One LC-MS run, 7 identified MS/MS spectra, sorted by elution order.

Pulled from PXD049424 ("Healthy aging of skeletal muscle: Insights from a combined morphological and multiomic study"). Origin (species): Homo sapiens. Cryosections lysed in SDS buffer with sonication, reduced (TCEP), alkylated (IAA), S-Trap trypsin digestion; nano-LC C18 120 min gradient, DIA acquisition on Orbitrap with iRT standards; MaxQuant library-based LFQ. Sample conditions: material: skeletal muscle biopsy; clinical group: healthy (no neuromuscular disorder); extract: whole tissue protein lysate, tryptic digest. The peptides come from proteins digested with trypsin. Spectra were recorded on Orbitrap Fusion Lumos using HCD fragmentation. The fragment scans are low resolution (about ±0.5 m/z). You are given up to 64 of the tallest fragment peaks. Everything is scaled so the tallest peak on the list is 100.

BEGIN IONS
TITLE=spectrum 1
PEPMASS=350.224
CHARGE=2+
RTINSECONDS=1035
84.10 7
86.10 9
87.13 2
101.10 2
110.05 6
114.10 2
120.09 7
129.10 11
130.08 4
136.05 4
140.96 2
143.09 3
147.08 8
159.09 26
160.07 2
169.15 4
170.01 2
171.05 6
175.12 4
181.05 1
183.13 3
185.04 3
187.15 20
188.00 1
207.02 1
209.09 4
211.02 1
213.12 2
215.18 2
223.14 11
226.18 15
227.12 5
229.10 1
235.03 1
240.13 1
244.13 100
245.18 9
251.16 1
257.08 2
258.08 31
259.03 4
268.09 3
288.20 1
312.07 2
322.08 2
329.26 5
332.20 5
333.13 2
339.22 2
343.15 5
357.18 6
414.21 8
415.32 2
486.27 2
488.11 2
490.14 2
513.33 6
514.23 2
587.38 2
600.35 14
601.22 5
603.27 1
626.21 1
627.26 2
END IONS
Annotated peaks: y(1) 147.08, y(2) 244.13, y(3) 343.15, y(4) 414.21, y(5) 513.33, y(6) 600.35, b(2) 187.15, b(4) 357.18, y(1)-H2O 129.10, y(2)-H2O 226.18, b(2)-H2O 169.15, b(3)-H2O 268.09, a(2) 159.09, a(3) 258.08, y(4) 13C 415.32, y(5) 13C 514.23, y(6) 13C 601.22
ID: VSVAVPK (prob. 99%)
Share of listed intensity explained: 65% | Protein: Isoform 12 of Titin (TTN, Q8WZ42-12) | Precursor neutral mass: 698.433 Da

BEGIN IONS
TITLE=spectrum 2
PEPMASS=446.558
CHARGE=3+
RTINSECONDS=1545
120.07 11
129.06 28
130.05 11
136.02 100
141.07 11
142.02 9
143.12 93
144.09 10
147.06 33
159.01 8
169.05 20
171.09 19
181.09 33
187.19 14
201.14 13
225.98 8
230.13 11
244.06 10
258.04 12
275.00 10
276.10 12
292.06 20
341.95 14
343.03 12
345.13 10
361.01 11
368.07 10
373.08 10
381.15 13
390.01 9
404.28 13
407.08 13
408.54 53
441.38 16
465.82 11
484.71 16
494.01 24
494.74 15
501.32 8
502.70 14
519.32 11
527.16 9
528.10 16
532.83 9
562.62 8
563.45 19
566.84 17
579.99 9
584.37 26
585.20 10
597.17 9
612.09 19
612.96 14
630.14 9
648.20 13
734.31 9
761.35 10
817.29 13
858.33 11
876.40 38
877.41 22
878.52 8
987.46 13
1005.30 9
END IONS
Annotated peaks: y(1) 147.06, y(2) 276.10, y(3) 404.28, y(4) 519.32, y(5) 648.20, y(6) 761.35, y(6)(2+) 381.15, y(7) 876.40, y(8)(2+) 502.70, y(9)(2+) 584.37, b(2) 171.09, y(1)-H2O 129.06, a(2) 143.12, Imm-Y 136.02, y(7) 13C 877.41
ID: GLYQDLEDKEK (prob. 99%)
Share of listed intensity explained: 41% | Protein: Inactive ADP-ribosyltransferase ARH2 (ADPRHL1, Q8NDY3) | Precursor neutral mass: 1336.652 Da

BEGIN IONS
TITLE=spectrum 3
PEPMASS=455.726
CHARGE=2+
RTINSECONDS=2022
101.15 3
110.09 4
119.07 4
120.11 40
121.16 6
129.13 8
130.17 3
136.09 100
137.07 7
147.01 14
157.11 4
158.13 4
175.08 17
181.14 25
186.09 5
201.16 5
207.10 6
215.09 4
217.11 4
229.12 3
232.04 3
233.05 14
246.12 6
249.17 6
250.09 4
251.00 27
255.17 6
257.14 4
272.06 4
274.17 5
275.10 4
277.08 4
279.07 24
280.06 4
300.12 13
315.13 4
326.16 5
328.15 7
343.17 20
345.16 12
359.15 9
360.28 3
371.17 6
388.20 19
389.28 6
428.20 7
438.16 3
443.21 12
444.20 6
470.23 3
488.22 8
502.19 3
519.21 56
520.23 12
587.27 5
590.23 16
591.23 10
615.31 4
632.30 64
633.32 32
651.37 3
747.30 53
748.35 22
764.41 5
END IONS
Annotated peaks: y(1) 175.08, y(2) 274.17, y(3) 388.20, y(4) 519.21, y(5) 632.30, y(6) 747.30, b(2) 279.07, y(1)-H2O 157.11, y(1)-NH3 158.13, y(2)-NH3 257.14, y(3)-NH3 371.17, y(4)-NH3 502.19, y(5)-NH3 615.31, a(2) 251.00, y(3) 13C 389.28, y(4) 13C 520.23, y(5) 13C 633.32, y(6) 13C 748.35
ID: YDIMNVR (prob. 99%)
Share of listed intensity explained: 45% | Protein: Isoform 4 of Troponin T, fast skeletal muscle (TNNT3, P45378-4) | Precursor neutral mass: 909.437 Da

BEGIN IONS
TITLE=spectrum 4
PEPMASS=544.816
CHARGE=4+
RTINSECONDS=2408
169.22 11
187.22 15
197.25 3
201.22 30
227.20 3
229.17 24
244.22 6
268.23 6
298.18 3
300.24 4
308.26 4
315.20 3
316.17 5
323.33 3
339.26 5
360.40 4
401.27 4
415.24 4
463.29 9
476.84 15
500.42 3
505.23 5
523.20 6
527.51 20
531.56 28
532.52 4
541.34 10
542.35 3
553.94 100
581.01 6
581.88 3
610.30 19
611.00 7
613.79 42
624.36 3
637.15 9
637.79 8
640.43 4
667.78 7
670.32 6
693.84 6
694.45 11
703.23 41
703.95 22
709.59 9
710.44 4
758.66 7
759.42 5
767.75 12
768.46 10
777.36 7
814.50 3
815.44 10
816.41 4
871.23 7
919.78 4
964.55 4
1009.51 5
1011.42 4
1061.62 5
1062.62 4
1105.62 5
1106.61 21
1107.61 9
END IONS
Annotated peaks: y(2) 244.22, y(3) 315.20, y(5) 541.34, y(6) 640.43, y(7) 768.46, y(9) 964.55, y(10) 1061.62, y(10)(2+) 531.56, y(13)(2+) 693.84, y(13)(3+) 463.29, y(14)(2+) 758.66, y(16)(2+) 871.23, y(17)(2+) 919.78, y(17)(3+) 613.79, b(2) 169.22, b(3) 268.23, b(4) 339.26, y(2)-NH3 227.20, y(3)-NH3 298.18, y(18)(3+) or y(12)-NH3(2+) 637.15, y(5) 13C 542.35, y(10) 13C 1062.62
ID: APVAPPKEPEVPPVKVPEAPK (prob. 99%)
Share of listed intensity explained: 28% | Protein: Isoform 12 of Titin (TTN, Q8WZ42-12) | Precursor neutral mass: 2175.235 Da

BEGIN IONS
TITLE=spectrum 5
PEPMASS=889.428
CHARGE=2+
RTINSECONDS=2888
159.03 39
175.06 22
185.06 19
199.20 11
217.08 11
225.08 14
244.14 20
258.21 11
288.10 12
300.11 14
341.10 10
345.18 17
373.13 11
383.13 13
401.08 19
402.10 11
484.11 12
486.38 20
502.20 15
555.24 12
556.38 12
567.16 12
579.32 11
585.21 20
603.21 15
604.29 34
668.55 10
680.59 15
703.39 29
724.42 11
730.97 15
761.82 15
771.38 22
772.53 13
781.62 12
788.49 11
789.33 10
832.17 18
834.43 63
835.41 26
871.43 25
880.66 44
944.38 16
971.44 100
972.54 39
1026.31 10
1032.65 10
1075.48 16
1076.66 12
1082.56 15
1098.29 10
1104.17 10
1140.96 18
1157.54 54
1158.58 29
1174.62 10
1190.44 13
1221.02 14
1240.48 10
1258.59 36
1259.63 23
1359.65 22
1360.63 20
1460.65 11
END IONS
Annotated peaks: y(1) 175.06, y(3) 345.18, y(6) 604.29, y(7) 703.39, y(8) 834.43, y(9) 971.44, y(9)(2+) 486.38, y(10) 1157.54, y(10)(2+) 579.32, y(11) 1258.59, y(12) 1359.65, y(12)(2+) 680.59, y(13) 1460.65, y(13)(2+) 730.97, y(14)(2+) 781.62, y(15)(2+) 832.17, b(2) 217.08, b(8) 944.38, b(9) 1075.48, b(10) 1174.62, b(3)-H2O 300.11, b(4)-H2O 401.08, b(5)-H2O 502.20, b(6)-H2O 603.21, parent-H2O(2+) 880.66, Imm-W 159.03, y(8) 13C 835.41, y(9) 13C 972.54, b(9) 13C 1076.66, y(10) 13C 1158.58, y(11) 13C 1259.63, y(12) 13C 1360.63
ID: DTTTTTWHMVSATVAR (prob. 99%)
Share of listed intensity explained: 66% | Protein: Titin (TTN, Q8WZ42) | Precursor neutral mass: 1776.841 Da

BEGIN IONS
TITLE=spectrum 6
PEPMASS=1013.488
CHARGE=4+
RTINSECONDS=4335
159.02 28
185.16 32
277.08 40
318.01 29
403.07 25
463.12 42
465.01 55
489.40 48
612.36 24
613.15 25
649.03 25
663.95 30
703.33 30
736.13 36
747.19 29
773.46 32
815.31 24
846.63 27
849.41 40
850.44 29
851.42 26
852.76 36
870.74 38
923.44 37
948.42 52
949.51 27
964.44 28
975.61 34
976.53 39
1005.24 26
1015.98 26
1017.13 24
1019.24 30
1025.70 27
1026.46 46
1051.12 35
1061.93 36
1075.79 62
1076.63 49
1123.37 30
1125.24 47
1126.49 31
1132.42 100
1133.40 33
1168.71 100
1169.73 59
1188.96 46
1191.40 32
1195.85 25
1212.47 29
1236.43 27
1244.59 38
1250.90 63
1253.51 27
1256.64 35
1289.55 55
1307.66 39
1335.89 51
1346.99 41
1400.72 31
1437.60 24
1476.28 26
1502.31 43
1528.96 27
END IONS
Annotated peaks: y(4) 489.40, y(6) 703.33, y(11) 1307.66, y(13)(2+) 747.19, y(17)(2+) 976.53, y(18)(2+) 1026.46, y(19)(2+) 1075.79, y(20)(2+) 1125.24, y(21)(2+) 1168.71, y(24)(2+) 1335.89, b(4) 465.01, b(3)-H2O 318.01
ID: STFEISSVQASDEGNYSVVVENSEGKQEAEFTLTIQK (prob. 90%)
Share of listed intensity explained: 24% | Protein: Titin (TTN, Q8WZ42) | Precursor neutral mass: 4049.923 Da

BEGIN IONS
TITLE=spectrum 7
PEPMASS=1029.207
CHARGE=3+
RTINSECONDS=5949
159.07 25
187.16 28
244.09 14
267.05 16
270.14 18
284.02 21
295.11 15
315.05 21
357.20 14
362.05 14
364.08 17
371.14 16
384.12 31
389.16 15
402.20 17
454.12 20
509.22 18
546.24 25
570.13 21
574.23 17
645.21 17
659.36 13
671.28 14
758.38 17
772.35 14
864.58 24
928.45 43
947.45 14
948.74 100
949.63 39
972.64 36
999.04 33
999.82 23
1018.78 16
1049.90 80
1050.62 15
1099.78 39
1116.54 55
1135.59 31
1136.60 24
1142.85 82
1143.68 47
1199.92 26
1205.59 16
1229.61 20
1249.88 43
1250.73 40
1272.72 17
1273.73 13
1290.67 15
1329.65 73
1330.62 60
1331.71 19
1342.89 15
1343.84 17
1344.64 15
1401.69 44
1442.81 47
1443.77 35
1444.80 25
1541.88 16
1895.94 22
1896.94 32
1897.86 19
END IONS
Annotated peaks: y(5) 546.24, y(6) 659.36, y(7) 772.35, y(9) 972.64, y(10) 1135.59, y(11) 1272.72, y(12) 1329.65, y(13) 1442.81, y(14) 1541.88, y(16)(2+) 864.58, y(18) 1895.94, y(18)(2+) 948.74, y(19)(2+) 999.04, y(20)(2+) 1049.90, y(22)(2+) 1142.85, y(24)(2+) 1249.88, y(25)(2+) 1342.89, b(2) 187.16, b(3) 315.05, b(4) 402.20, b(4)-H2O 384.12, b(5)-H2O 570.13, b(6)-H2O 671.28, b(23)-NH3(2+) or b(23)-H2O(2+) 1205.59, Imm-W 159.07, y(10) 13C 1136.60, y(11) 13C 1273.73, y(12) 13C 1330.62, y(13) 13C 1443.77, y(18) 13C 1896.94
ID: DAQSWTISVTTPADAVIGHYSLLLQVSGR (prob. 99%)
Share of listed intensity explained: 56% | Protein: Protein 4.2 (EPB42, P16452) | Precursor neutral mass: 3084.599 Da